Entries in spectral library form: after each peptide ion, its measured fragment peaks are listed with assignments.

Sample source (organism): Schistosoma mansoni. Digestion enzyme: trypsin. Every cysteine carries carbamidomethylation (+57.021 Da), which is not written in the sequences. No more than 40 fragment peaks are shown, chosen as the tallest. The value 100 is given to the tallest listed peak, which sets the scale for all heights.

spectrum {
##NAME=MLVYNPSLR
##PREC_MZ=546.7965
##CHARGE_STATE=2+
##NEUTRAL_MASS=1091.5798
84.045 ; intensité 10
84.081 ; intensité 28
86.097 ; intensité 100 imm L/I
88.040 ; intensité 5
102.055 ; intensité 7
104.053 ; intensité 12 imm M
110.071 ; intensité 24
120.081 ; intensité 39
129.102 ; intensité 32
130.086 ; intensité 15
136.076 ; intensité 46 imm Y
143.118 ; intensité 11
147.113 ; intensité 19
149.023 ; intensité 15
171.149 ; intensité 16
173.104 ; intensité 7
173.128 ; intensité 9 int(SL-CO)
175.119 ; intensité 24 y1
185.165 ; intensité 12 int(LV-CO)
199.144 ; intensité 4
199.180 ; intensité 4
201.123 ; intensité 14 int(SL)
213.159 ; intensité 5 int(LV)
215.139 ; intensité 5
217.137 ; intensité 30 a2
230.077 ; intensité 5
245.131 ; intensité 13 b2
258.144 ; intensité 5
315.176 ; intensité 6
317.175 ; intensité 6
343.161 ; intensité 4
343.224 ; intensité 8
472.288 ; intensité 9 y4
527.332 ; intensité 4
586.333 ; intensité 7 y5
639.348 ; intensité 5
655.322 ; intensité 4
749.396 ; intensité 17 y6
752.436 ; intensité 4
848.461 ; intensité 16 y7
}
Posterior probability: 0.99